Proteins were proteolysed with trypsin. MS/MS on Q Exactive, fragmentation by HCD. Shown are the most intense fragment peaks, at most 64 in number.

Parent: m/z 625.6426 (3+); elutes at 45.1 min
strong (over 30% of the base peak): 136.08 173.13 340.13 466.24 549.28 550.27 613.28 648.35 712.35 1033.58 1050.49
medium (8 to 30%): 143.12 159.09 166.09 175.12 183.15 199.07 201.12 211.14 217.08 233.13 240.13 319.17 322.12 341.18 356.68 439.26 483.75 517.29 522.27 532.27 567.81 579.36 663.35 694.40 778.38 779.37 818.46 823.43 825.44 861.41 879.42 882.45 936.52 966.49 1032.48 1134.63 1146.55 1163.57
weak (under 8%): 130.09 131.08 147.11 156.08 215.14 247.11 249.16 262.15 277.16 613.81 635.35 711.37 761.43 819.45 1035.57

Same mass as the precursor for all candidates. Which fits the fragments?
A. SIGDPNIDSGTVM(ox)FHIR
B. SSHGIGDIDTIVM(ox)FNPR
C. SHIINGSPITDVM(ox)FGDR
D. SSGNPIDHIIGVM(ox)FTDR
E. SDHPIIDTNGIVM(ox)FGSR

SDHPIIDTNGIVM(ox)FGSR, choice E.

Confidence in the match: 99%
Fragment assignments: 175.12 is y1; 183.15 is int PI-CO; 199.07 is int DT-H2O; 211.14 is int PI; 217.08 is int DT; 247.11 is int VM(ox); 262.15 is y2; 319.17 is y3; 322.12 is b3-H2O; 340.13 is b3; 356.68 is y6^2+; 439.26 is int PIID; 466.24 is y4; 522.27 is a5; 549.28 is y10^2+; 550.27 is b5; 613.28 is y5; 635.35 is a6; 648.35 is y6-CH4SO; 663.35 is b6; 712.35 is y6; 761.43 is y7-CH4SO; 778.38 is b7; 861.41 is b8-H2O; 879.42 is b8; 882.45 is y8; 1032.48 is b10-H2O; 1050.49 is b10; 1146.55 is b11-NH3; 1163.57 is b11